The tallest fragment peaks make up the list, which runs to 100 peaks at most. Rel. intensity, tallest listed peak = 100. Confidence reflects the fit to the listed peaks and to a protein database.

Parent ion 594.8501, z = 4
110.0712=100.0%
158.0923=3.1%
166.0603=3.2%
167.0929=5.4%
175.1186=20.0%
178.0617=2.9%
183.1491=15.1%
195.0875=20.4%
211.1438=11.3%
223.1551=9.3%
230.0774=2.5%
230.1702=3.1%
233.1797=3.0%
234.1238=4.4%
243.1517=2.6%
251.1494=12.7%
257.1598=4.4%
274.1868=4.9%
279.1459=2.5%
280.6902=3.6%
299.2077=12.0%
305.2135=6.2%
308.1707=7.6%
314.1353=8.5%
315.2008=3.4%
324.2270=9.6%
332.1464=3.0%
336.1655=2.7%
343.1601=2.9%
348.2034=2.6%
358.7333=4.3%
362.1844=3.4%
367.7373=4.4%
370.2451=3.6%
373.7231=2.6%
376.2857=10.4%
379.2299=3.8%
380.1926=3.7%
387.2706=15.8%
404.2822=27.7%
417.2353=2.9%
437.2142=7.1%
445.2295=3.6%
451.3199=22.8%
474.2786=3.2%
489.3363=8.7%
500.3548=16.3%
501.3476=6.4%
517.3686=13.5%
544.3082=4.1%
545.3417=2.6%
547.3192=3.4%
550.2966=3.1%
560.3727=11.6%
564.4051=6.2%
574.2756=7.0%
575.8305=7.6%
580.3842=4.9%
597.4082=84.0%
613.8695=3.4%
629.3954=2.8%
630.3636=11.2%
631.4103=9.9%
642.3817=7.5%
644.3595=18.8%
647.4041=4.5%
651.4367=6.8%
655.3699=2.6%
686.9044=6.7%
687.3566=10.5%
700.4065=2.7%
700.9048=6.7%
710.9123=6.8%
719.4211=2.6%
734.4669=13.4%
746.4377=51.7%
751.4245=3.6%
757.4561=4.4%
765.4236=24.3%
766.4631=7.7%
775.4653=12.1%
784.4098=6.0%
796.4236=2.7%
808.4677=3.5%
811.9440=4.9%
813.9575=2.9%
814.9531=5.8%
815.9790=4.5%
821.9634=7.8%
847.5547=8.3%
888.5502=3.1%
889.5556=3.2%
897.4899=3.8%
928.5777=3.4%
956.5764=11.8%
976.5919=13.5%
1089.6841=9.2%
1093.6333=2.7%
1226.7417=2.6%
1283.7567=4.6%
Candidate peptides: {"[TMTpro]-VINDPIHGHIELHPLLVR": "99%"}
Chemical formula: C103[13C]7H179N29[15N]2O27 | Cleavages seen: 16 of 17 | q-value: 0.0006 | Protein: Deoxynucleoside triphosphate triphosphohydrolase SAMHD1 (SAMHD1, Q9Y3Z3) | Location: 117-134 | Organism: Homo sapiens
Peak assignments: 175.12 y1 | 274.19 y2 | 387.27 y3 | 500.35 y4 | 597.41 y5 | 299.21 y5(2+) | 734.47 y6 | 367.74 y6(2+) | 847.55 y7 | 976.59 y8 | 1089.68 y9 | 545.34 y9(2+) | 1226.74 y10 | 613.87 y10(2+) | 1283.76 y11 | 642.38 y11(2+) | 710.91 y12(2+) | 474.28 y12(3+) | 815.98 y14(2+) | 404.28 b1 | 517.37 b2 | 631.41 b3 | 746.44 b4 | 956.58 b6 | 1093.63 b7 | 547.32 b7(2+) | 575.83 b8(2+) | 644.36 b9(2+) | 700.90 b10(2+) | 765.42 b11(2+) | 821.96 b12(2+) | 158.09 y1-NH3 | 257.16 y2-NH3 | 370.25 y3-NH3 | 580.38 y5-NH3 | 376.29 a1 | 928.58 a6 | 167.09 int. HG-CO | 183.15 int. PI-CO | 195.09 int. HG | 211.14 int. PI | 223.16 int. IH-CO | 230.08 int. ND | 251.15 int. IH | 308.17 int. IHG | 324.23 int. PLL | 332.15 int. HGH | 343.16 int. IND | 348.20 int. PIH | 362.18 int. HIE-H2O | 380.19 int. HIE | 437.21 int. GHIE | 445.23 int. IHGH | 655.37 int. PIHGHI | 110.07 imm(H) | 305.21 whole tag

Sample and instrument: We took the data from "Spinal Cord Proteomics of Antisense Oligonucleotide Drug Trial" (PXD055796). Species sampled: Homo sapiens. The enzyme used for digestion was trypsin. Spectra were acquired by HCD fragmentation; the instrument was Orbitrap Astral.